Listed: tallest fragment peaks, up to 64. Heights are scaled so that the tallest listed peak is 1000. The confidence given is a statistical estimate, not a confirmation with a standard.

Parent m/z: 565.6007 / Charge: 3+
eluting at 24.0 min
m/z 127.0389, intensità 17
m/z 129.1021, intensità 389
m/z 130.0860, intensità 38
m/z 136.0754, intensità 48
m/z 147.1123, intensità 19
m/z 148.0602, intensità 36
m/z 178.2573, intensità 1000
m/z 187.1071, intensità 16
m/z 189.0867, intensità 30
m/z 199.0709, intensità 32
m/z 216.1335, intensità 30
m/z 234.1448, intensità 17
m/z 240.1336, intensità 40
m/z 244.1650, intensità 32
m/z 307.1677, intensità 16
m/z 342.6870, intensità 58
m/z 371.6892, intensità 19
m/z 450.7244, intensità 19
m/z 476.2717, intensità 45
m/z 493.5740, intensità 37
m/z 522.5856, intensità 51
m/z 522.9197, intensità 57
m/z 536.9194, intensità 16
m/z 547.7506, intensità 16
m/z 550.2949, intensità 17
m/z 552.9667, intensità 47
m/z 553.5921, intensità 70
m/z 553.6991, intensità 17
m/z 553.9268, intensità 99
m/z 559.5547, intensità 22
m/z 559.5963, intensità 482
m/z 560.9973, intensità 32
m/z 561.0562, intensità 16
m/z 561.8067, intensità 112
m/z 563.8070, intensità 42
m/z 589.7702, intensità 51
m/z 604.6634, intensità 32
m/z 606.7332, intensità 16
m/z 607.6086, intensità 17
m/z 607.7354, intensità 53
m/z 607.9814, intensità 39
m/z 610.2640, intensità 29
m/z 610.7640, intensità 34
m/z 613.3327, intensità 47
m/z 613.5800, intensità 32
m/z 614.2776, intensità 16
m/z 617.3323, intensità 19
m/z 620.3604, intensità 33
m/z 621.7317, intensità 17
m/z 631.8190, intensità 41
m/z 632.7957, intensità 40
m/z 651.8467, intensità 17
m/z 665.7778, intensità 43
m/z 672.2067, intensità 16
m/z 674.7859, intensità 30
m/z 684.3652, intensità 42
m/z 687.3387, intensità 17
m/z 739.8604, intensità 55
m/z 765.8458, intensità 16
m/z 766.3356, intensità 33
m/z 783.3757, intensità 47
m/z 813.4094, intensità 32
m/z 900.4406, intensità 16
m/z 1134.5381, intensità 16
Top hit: ESSEKAYSEAHEISK
Probability correct: 99%
PTMs: none
Elemental formula: C71H111N19O29
Calculated monoisotopic mass: 1693.7795 Da
Mass error: +0.4 ppm
Matched intensity: 47%
Cleavages seen: 12 of 14
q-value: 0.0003
Protein match: 14-3-3 protein gamma (YWHAG, P61981)
Precursor neutral mass: 1693.780 Da
Explained peaks:
  129.1021 y1-H2O
  130.0860 y1-NH3
  136.0754 imm. Y
  147.1123 y1
  189.0867 a2
  199.0709 b2-H2O
  216.1335 y2-H2O
  234.1448 y2
  307.1677 y5²⁺
  342.6870 y6²⁺
  450.7244 y8²⁺
  476.2717 y4
  493.5740 y13³⁺
  522.5856 y14³⁺
  522.9197 y14³⁺+i
  559.5963 precursor-H2O³⁺
  610.2640 b11²⁺
  610.7640 b11²⁺+i
  613.3327 y5
  614.2776 b6-H2O
  631.8190 y11²⁺
  665.7778 b12-H2O²⁺
  674.7859 b12²⁺
  684.3652 y6
  687.3387 y12-H2O²⁺
  739.8604 y13²⁺
  766.3356 b14-NH3²⁺
  783.3757 y14²⁺
  813.4094 y7
  900.4406 y8
  1134.5381 y10

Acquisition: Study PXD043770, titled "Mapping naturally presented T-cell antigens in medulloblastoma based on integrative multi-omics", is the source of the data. The sample analysed here came from Homo sapiens. Conditions of this sample: material: brain tumor tissue; clinical group: medulloblastoma; extract: HLA class II immunoprecipitation (Tü39 and L243). The analysis was done without digesting the sample with a protease. The instrument was Orbitrap Fusion Lumos, and the fragmentation method was HCD.